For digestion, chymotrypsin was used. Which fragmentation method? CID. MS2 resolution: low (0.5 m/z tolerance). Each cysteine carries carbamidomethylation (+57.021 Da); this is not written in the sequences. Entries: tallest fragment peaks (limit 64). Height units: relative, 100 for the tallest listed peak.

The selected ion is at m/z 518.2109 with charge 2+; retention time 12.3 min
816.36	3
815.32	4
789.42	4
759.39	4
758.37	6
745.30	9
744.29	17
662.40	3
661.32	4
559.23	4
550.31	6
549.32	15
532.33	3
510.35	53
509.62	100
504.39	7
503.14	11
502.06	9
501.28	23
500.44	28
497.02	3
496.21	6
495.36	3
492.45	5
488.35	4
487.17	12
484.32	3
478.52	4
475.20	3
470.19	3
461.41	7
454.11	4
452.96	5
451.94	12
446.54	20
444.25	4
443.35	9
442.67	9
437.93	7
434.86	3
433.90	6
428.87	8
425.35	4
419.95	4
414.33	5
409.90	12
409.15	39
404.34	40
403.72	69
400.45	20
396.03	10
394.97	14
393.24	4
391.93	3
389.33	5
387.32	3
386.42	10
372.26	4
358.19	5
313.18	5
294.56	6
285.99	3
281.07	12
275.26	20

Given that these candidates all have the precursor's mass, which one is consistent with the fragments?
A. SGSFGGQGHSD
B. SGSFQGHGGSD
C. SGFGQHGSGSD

Final answer: C, SGFGQHGSGSD.

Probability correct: 98%
Labelled peaks:
mz,ion
559.23,y6
744.29,y8 +GQ
758.37,b8
815.32,b9 +G
451.94,b10²⁺ +S
509.62,precursor-H2O²⁺
745.30,y8 iso1